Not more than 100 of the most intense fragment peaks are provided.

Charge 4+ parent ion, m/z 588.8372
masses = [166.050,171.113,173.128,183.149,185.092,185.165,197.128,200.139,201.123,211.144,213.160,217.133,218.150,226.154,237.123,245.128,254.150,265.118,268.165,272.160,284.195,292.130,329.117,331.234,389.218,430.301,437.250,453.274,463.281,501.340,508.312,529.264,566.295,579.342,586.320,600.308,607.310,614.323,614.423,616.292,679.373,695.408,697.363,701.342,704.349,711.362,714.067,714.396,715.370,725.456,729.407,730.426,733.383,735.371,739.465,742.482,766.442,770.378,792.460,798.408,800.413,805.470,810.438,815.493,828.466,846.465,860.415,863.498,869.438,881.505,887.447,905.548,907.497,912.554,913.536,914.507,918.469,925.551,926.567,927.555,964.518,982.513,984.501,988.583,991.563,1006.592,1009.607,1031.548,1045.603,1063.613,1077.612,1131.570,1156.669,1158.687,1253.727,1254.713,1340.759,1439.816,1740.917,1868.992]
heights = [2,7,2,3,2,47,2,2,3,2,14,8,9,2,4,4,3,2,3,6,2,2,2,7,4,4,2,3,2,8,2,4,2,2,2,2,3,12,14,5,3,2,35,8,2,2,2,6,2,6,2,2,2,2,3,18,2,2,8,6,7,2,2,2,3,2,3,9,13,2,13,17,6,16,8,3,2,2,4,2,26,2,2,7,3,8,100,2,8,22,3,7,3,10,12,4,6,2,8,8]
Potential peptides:
1) VISAIKDADVSPFPPNKELLAK - secure, 99%
Mods: none
Formula: C108H178N26O32
Calculated mass: 2351.3100 Da
Error: +4.1 ppm
Intensity explained: 37%
Backbone bonds with an ion: 13 of 21
Protein: Myotubularin phosphatase domain-containing protein (SMACR_01920, A0A8S8ZGL7)
Position in protein: 366-387
Taxon: Sordaria macrospora
Observed mass: 2351.320 Da
Stretches of unproven order: V1-I2, S3-A4, D7-D9, N16-L19, A21-K22
Fragment ions:
ion	m/z
y_2	218.150
y_3	331.234
y_7	815.493
y_8	912.554
y_9	1009.607
y_10	1156.669
y_11	1253.727
y_12	1340.759
y_13	1439.816
y_16	1740.917
y_17	1868.992
y_18++	991.563
y_20+++	714.067
b_2	213.160
y_2-H2O	200.139
y_2-NH3	201.123
a_2	185.165
int PPNK	437.250
int PPNKE	566.295
int PPNKEL	679.373
int PNKELL	695.408
Probably co-isolated: IGTYQLAVLAK [z=2] - b_2 171.113, b_3 272.160, y_4 430.301, y_5 501.340, y_6 614.423, y_7 742.482, y_8 905.548, y_9 1006.592, y_10 1063.613

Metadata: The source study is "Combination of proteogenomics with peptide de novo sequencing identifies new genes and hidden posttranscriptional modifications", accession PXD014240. organism=Sordaria macrospora. Conditions of this sample: strain: R19027 (wild type); genotype: wild type; genome: PRJNA391581; material: mycelium; time: 7 days; medium: BMM liquid medium; method: trypsin digestion, pH 8. The peptides come from proteins digested with trypsin.